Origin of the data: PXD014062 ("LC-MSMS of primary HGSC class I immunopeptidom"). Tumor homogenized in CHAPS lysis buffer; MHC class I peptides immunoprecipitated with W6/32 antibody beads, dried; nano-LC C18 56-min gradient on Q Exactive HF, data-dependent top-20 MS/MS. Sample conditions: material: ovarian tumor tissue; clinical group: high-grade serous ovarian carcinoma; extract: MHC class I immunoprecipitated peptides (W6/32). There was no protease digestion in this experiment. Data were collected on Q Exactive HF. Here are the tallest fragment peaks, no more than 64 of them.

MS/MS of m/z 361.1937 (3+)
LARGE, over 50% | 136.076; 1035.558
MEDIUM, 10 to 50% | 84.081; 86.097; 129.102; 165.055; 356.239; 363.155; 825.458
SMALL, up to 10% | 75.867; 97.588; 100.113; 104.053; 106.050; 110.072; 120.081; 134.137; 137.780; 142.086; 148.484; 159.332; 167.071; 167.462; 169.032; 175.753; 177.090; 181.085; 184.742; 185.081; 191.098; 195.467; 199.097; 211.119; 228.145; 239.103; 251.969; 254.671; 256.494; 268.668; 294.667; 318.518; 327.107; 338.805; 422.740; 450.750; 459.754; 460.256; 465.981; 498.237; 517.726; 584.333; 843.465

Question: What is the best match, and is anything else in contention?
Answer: ARKPMKMGY
Certainty: 0.99
Other possibilities: none close

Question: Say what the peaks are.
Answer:
239.103  y2
498.237  y4
228.145  b2
356.239  b3
584.333  b5
843.465  b7
450.750  b8^2
211.119  b2-NH3
825.458  b7-H2O
84.081  immonium K-NH3
104.053  immonium M
136.076  immonium Y

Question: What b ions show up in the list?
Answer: b2, b3, b5, b7 and b8.

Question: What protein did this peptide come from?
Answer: Distal membrane-arm assembly complex protein 1 (DMAC1, Q96GE9), residues 69 to 77.